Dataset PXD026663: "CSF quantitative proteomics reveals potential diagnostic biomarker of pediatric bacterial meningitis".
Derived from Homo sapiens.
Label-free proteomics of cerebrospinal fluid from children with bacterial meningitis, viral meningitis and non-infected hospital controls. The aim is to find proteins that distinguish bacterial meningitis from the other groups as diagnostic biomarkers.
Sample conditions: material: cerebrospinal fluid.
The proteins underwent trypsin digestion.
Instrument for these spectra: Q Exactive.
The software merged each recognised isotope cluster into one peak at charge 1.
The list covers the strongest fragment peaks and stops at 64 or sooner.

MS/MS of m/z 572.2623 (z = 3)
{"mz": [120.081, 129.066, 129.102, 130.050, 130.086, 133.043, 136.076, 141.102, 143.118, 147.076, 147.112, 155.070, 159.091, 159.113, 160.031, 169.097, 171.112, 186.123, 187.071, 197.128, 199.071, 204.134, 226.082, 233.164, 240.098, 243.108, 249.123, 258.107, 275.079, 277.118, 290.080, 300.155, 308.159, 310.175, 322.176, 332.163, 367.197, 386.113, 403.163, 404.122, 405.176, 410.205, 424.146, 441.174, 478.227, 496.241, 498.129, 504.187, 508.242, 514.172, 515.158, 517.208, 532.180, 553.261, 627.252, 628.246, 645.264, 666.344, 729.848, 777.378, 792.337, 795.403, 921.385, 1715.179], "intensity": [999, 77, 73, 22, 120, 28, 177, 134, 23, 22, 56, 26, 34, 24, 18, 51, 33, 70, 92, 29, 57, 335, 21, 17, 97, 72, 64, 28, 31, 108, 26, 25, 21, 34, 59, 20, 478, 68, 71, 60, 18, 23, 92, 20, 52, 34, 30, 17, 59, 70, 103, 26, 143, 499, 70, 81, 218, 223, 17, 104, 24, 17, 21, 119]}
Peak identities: 147.112 y1 +K | 310.175 y2 +Y | 496.241 y3 +E[Carbamidomethyl] | 553.261 y4 +G | 666.344 y5 +L | 243.108 b2 +QN | 532.180 b4 +C[Carbamidomethyl]E | 645.264 b5 +L | 792.337 b6 +F | 921.385 b7 +E | 129.102 y1-H2O | 130.086 y1-NH3 | 147.076 y2-NH3 2+ | 478.227 y3-H2O | 777.378 y6-NH3 | 226.082 b2-NH3 | 386.113 b3-NH3 | 514.172 b4-H2O | 515.158 b4-NH3 | 627.252 b5-H2O | 504.187 a4 | 143.118 internal-LG-CO | 171.112 internal-LG | 240.098 internal-EQ-H2O | 249.123 internal-FE-CO | 258.107 internal-EQ | 275.079 internal-NC[Carbamidomethyl] | 277.118 internal-FE | 290.080 internal-C[Carbamidomethyl]E | 403.163 internal-C[Carbamidomethyl]EL | 404.122 internal-NC[Carbamidomethyl]E | 405.176 internal-FEQ | 517.208 internal-NC[Carbamidomethyl]EL | 120.081 Imm-F | 133.043 Imm-C(cam) | 136.076 Imm-Y
Peptide call: QNC[Carbamidomethyl]ELFEQLGE[Carbamidomethyl]YK
Chance of being right: 0.65
Runners-up: none